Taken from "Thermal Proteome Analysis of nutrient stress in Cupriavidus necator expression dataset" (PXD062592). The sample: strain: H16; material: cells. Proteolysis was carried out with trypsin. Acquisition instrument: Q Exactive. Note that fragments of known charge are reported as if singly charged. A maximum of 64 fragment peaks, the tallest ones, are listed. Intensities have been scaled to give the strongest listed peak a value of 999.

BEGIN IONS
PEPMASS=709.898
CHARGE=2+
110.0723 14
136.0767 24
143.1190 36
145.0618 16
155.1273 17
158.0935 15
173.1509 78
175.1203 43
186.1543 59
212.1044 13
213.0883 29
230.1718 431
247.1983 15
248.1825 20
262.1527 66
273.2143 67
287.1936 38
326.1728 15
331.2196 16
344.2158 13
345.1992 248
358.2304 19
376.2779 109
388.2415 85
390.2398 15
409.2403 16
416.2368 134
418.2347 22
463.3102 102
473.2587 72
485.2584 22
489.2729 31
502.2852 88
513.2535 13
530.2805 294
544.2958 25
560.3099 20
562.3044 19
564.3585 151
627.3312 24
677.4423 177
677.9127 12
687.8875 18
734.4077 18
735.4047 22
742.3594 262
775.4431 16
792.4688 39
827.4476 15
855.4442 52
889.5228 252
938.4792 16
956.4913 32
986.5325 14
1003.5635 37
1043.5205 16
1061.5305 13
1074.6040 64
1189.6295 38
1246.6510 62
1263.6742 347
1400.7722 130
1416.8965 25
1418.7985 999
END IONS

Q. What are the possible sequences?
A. (+229.16)-DANPDITSK(+229.16), probability 0.99

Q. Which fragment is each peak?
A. 376.2779 y1 +K(+229.16) | 463.3102 y2 +S | 564.3585 y3 +T | 677.4423 y4 +I | 792.4688 y5 +D | 889.5228 y6 +P | 1003.5635 y7 +N | 502.2852 y7++ | 1074.6040 y8 +A | 345.1992 b1 +(+229.16)-D | 416.2368 b2 +A | 530.2805 b3 +N | 627.3312 b4 +P | 742.3594 b5 +D | 855.4442 b6 +I | 956.4913 b7 +T | 1043.5205 b8 +S | 775.4431 y5-NH3 | 986.5325 y7-NH3 | 513.2535 b3-NH3 | 938.4792 b7-H2O | 388.2415 a2 | 827.4476 a6 | 1418.7985 prec | 212.1044 int NP | 213.0883 int PD | 326.1728 int PDI | 230.1718 intact tag